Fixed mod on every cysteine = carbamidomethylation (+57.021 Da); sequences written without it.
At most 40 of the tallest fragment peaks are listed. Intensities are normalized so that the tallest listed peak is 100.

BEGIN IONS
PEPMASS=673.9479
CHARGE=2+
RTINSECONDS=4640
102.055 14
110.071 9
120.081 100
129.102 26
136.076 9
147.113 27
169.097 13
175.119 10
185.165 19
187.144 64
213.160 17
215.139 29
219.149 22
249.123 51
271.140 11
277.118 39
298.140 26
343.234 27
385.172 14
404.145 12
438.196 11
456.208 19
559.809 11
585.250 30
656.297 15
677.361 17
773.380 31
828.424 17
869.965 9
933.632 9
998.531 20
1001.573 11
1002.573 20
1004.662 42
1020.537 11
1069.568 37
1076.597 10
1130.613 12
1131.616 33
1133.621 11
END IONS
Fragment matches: y1 +K (147.113); y3 +PV (343.234); b9 (933.632); b10 +A (1004.662); y1-H2O (129.102)
Possible peptides: {"VVLRLPAALAPVK": "90%"}
Mods: none
Elemental formula: C64H115N17O14
Calculated monoisotopic mass: 1345.8809 Da
Matched intensity: 14%
Backbone bonds with an ion: 3 of 12
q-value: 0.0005
Precursor neutral mass: 1345.881 Da
Order not shown by the fragments: V1-L9, P11-V12

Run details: Enzyme used for proteolysis: trypsin. Spectra from Orbitrap Exploris 480, fragmentation method HCD.